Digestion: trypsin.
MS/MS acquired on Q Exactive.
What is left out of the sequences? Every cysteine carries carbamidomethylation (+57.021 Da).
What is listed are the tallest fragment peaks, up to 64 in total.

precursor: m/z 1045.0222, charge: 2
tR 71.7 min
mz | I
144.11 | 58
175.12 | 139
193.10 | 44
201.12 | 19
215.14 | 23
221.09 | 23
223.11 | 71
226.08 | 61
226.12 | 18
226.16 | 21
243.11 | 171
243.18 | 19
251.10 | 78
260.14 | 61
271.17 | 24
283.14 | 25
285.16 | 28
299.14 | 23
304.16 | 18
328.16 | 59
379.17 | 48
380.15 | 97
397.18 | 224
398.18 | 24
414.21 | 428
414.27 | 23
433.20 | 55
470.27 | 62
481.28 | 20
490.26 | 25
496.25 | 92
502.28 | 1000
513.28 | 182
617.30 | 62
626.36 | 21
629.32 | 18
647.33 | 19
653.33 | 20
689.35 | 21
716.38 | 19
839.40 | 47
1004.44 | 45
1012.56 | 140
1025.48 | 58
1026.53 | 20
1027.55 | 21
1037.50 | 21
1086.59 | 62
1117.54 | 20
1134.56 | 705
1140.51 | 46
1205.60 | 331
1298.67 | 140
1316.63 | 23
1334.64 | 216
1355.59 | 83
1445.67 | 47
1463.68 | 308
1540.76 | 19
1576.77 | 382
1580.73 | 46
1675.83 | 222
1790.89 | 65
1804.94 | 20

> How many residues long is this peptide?
A total of 18 residues.

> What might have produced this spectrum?
NQK[+43.0058]VLEEAPSSFVDPVMR
Est. probability: 0.90

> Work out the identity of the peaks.
175.12 [y1] | 226.08 [b2-NH3] | 243.11 [b2] | 243.18 [internal K[+43.0058]V-CO] | 271.17 [internal K[+43.0058]V] | 397.18 [b3-NH3] | 414.21 [b3] | 496.25 [b4-NH3] | 502.28 [y4] | 513.28 [b4] | 617.30 [y5] | 626.36 [b5] | 716.38 [y6] | 1117.54 [y10-NH3] | 1134.56 [y10] | 1205.60 [y11] | 1316.63 [y12-H2O] | 1334.64 [y12] | 1445.67 [y13-H2O] | 1463.68 [y13] | 1576.77 [y14] | 1675.83 [y15]

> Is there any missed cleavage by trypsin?
No missed sites.

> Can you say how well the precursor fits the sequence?
The calculated m/z is 1045.0228, so the error is -0.5 ppm.

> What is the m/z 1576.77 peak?
mz=1576.77; ion=y14; description=the last 14 residues (LEEAPSSFVDPVMR), charge 1+